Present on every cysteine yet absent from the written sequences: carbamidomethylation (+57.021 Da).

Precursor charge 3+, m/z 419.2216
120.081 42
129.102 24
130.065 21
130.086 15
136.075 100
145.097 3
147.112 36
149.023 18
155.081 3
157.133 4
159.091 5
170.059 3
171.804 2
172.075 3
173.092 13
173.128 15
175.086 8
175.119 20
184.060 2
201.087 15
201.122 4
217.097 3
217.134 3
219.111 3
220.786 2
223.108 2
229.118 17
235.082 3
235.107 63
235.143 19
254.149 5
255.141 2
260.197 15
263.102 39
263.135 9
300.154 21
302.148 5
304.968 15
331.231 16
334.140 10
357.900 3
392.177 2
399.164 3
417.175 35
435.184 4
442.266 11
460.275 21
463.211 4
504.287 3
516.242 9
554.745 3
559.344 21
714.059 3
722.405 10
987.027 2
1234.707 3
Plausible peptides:
#1 DFATVYVEAIK, 0.99
Modified residues: none | Matched intensity: 76% | Bond coverage: 9 of 10 | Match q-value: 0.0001 | Species: Bos taurus | Stretches of unproven order: D1-F2
Peak labels: Imm-Y at 136.08, a2 at 235.11, Imm-F at 120.08, b2 at 263.10, y1 at 147.11, b4-H2O at 417.18, y1-H2O at 129.10, y4 at 460.28, y5 at 559.34, int VEA at 300.15, int VE at 229.12, y3 at 331.23, y2 at 260.20, y1-NH3 at 130.09, int EA at 201.09, int TV-CO at 173.13, int AT at 173.09, y4-H2O at 442.27, b3 at 334.14, y6 at 722.41, b5-H2O at 516.24, int TV at 201.12, b4 at 435.18, int AT-CO at 145.10, int AT-H2O at 155.08, int FA at 219.11

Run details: Taxon: Mus musculus. Sample details: material: male germ cells; fraction: fraction 2. The digest was prepared with trypsin. The peptide ions were fragmented by HCD; the mass spectrometer was Q Exactive HF.